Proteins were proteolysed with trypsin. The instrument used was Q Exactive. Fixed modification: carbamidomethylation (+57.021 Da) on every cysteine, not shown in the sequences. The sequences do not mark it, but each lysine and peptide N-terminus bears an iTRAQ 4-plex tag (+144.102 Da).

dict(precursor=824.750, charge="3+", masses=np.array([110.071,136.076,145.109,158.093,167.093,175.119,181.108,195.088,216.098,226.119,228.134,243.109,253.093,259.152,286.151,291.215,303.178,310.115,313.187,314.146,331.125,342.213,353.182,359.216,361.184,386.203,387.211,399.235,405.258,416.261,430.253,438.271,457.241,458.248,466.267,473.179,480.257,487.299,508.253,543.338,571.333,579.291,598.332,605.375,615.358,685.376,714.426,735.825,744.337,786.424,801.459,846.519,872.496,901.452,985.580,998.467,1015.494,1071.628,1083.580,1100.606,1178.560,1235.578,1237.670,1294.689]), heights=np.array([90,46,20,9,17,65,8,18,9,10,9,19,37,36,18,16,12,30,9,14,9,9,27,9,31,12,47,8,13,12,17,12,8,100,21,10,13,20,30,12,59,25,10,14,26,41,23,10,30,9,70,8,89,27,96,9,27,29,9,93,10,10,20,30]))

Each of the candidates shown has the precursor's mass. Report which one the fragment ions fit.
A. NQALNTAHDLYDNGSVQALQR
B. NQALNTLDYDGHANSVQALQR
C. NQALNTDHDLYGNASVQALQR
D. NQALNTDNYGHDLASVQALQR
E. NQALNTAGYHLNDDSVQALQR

Answer: D
Per candidate, the matched b and y ions number 13 for A, 13 for B, 15 for C, 23 for D and 13 for E.

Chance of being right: 99%
Matched peaks:
mz,ion
110.071,Imm-H
136.076,Imm-Y
145.109,tag ion
158.093,y1-17
167.093,int(GH-28)
175.119,y1
195.088,int(GH)
216.098,int(NT)
228.134,int(LN)
253.093,int(HD)
259.152,b1
286.151,y2-17
303.178,y2
310.115,int(GHD)
313.187,int(QAL)
331.125,int(NTD)
359.216,a2
386.203,int(ASVQ)
387.211,b2
399.235,y3-17
416.261,y3
430.253,a3
458.248,b3
473.179,int(YGHD)
487.299,y4
543.338,a4
571.333,b4
598.332,y5-17
615.358,y5
685.376,b5
714.426,y6
735.825,b12-17^2
744.337,b12^2
786.424,b6
801.459,y7
872.496,y8
901.452,b7
985.580,y9
998.467,b8-17
1015.494,b8
1083.580,y10-17
1100.606,y10
1178.560,b9
1235.578,b10
1237.670,y11
1294.689,y12